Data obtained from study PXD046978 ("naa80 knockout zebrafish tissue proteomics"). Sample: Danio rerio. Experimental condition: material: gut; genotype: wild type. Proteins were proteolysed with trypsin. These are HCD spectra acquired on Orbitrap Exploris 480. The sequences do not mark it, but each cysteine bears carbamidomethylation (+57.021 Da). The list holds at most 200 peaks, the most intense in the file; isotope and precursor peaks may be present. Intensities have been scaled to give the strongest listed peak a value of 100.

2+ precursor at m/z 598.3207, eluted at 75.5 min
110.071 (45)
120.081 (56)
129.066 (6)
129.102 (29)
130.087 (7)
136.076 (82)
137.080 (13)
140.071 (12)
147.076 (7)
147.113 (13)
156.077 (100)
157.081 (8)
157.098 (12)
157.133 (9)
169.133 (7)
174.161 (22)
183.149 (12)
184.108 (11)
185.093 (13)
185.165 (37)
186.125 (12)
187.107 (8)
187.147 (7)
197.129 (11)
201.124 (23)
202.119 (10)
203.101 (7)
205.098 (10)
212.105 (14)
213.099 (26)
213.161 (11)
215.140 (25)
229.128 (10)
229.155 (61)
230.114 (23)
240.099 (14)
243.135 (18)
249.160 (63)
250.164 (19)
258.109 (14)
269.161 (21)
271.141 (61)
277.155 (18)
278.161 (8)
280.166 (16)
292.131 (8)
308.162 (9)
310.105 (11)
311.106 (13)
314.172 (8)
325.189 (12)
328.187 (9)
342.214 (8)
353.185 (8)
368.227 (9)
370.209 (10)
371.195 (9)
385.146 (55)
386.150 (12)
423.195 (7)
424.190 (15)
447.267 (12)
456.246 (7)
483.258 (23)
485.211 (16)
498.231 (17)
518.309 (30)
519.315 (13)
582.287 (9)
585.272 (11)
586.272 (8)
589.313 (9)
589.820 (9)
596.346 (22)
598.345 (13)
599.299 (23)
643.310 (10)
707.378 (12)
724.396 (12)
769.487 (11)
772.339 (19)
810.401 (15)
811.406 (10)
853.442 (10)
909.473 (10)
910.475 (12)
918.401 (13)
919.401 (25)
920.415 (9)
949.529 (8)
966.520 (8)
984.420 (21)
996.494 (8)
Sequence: QTLEQIDVIH (99%)
Monoisotopic mass: 1194.6245 Da | Precursor mass error: +2.0 ppm | Bond coverage: 8 of 9 | Protein match: Dipeptidase (dpep1, F1QFU9) | Residues: 100-109 | Species: Danio rerio | Termini: one end was not made by the enzyme
Labelled peaks:
m/z 156.077: y(1)
m/z 269.161: y(2)
m/z 368.227: y(3)
m/z 483.258: y(4)
m/z 596.346: y(5)
m/z 724.396: y(6)
m/z 853.442: y(7)
m/z 966.520: y(8)
m/z 230.114: b(2)
m/z 707.378: y(6)-NH3
m/z 212.105: b(2)-H2O
m/z 325.189: b(3)-H2O
m/z 582.287: b(5)-H2O
m/z 810.401: b(7)-H2O
m/z 909.473: b(8)-H2O
m/z 202.119: a(2)
m/z 589.313: p-H2O^2
m/z 328.187: IDV internal
m/z 353.185: LEQ-H2O internal
m/z 371.195: LEQ internal
m/z 456.246: QIDV internal
m/z 110.071: H immonium
m/z 157.081: y(1) M+1
m/z 589.820: p-H2O^2 M+1
m/z 811.406: b(7)-H2O M+1